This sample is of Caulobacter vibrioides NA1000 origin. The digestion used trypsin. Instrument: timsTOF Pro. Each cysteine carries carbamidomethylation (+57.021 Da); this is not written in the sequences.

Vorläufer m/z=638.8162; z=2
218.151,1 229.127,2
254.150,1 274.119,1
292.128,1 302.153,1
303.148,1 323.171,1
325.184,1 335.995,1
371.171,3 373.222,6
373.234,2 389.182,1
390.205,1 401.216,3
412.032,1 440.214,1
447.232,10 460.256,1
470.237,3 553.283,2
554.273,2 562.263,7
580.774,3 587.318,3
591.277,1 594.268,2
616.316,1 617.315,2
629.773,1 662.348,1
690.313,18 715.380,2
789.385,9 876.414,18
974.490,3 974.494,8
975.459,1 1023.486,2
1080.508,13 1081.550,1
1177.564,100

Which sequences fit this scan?
VPGFSVQDGSGAR
Match probability: 99%

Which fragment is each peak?
ion	m/z
y12	1177.56
y7	690.31
y9	876.41
y11	1080.51
y5	447.23
y8	789.39
y6	562.26
a4	373.22
y12-NH3^2+	580.77
b4	401.22
b6	587.32
b5-H2O	470.24
y10	1023.49
y2-NH3	229.13
b7	715.38
y4	390.21
PGFS internal	389.18
b3	254.15
GFS internal	292.13
GFS-H2O internal	274.12

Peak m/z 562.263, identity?
The ion y6 accounts for m/z 562.263: the last 6 residues (DGSGAR), charge 1+.

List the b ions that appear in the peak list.
b3, b4, b6 and b7.

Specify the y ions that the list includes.
y4, y5, y6, y7, y8, y9, y10, y11 and y12.

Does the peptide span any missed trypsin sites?
No site was missed.